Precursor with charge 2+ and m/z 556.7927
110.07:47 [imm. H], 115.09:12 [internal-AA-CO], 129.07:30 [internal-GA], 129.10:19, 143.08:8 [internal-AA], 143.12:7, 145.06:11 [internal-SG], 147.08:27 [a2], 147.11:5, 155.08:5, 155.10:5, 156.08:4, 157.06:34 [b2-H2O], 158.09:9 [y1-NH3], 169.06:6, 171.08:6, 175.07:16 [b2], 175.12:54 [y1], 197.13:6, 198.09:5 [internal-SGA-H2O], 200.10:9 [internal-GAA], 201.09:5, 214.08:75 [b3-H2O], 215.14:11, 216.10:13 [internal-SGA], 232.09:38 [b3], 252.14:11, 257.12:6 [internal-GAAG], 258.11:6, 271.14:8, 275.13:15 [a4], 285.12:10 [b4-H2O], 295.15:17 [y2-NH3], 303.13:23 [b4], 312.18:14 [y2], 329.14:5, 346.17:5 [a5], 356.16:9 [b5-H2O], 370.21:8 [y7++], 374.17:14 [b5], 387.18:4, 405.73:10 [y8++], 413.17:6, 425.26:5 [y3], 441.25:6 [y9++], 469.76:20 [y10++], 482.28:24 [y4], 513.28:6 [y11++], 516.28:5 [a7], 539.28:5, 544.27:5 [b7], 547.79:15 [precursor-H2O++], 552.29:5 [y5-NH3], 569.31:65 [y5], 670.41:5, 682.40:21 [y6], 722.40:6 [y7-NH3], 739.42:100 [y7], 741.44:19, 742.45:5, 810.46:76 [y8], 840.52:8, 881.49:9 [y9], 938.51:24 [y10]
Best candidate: SSGAAGLSGLHR
Conf.: very high
Formula: C45H77N17O16
Precursor mass error: -2.3 ppm
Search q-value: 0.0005
Source protein: Protein polybromo-1 (PBRM1, Q86U86)
Taxon: Homo sapiens
Peptide ends: one end was not made by the enzyme
Residues whose order the peaks leave open: none

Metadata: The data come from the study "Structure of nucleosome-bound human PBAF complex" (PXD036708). Origin (species): Homo sapiens. PBAF (expressed in Expi293F cells) mixed 1:1 with acetylated nucleosome plus ADP-BeF3, cross-linked with DSS, acetone precipitated, reduced, alkylated, trypsin digested, C18 desalted; EASY-nLC, Q Exactive DDA, pLink2 analysis. Conditions of this sample: strain: Expi293F; material: purified recombinant PBAF complex bound to acetylated nucleosome; treatment: DSS cross-linking with ADP-BeF3. Peptides were generated by digestion with trypsin. Acquisition details: instrument Q Exactive, fragmentation HCD.